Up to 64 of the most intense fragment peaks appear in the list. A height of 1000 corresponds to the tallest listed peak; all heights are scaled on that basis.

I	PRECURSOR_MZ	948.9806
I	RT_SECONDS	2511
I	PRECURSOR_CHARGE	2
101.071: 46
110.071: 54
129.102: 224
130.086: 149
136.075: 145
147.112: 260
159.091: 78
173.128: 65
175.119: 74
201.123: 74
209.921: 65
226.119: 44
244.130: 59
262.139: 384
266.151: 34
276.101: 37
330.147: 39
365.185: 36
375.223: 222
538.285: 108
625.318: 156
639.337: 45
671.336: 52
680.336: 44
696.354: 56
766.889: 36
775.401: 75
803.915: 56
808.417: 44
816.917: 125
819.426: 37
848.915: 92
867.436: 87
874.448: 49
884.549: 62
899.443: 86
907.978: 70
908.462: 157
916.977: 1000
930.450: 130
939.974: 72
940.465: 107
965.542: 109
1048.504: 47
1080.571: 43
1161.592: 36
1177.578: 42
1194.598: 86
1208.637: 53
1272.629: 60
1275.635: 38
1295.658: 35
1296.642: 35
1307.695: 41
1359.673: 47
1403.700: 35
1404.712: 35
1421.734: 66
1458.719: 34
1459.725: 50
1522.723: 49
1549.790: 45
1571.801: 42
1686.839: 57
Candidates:
1) VTM[Oxidation]QNLNDRLASYLDK (prob. 99%)
PTMs: oxidation on M3
Calculated monoisotopic mass: 1895.9411 Da
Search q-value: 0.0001
Peak identities: 101.071: imm. Q, 129.102: y1-H2O, 130.086: y1-NH3, 136.075: imm. Y, 147.112: y1, 173.128: a2, 201.123: b2, 244.130: y2-H2O, 262.139: y2, 276.101: int(M[Oxidation]Q), 330.147: b3-H2O, 375.223: y3, 538.285: y4, 625.318: y5, 671.336: b12-H2O²⁺, 680.336: b12²⁺, 696.354: y6, 766.889: y13-NH3²⁺, 775.401: y13²⁺, 816.917: y14-CH4SO²⁺, 848.915: y14²⁺, 867.436: y15-CH4SO²⁺, 899.443: y15²⁺, 916.977: precursor-CH4SO²⁺, 939.974: precursor-H2O²⁺, 940.465: precursor-NH3²⁺, 965.542: y8, 1080.571: y9, 1177.578: y10-NH3, 1194.598: y10, 1208.637: b11-CH4SO, 1272.629: b11, 1307.695: y11, 1359.673: b12, 1404.712: y12-NH3, 1421.734: y12, 1522.723: b13, 1549.790: y13, 1686.839: b15-CH4SO

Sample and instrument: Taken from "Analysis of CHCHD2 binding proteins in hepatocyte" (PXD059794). Sample: Mus musculus. Experimental condition: material: primary hepatocytes; genotype: overexpression of human CHCHD2 (adenovirus); extract: co-immunoprecipitation eluate. The protease here was trypsin. The mass spectrometer was Q Exactive HF.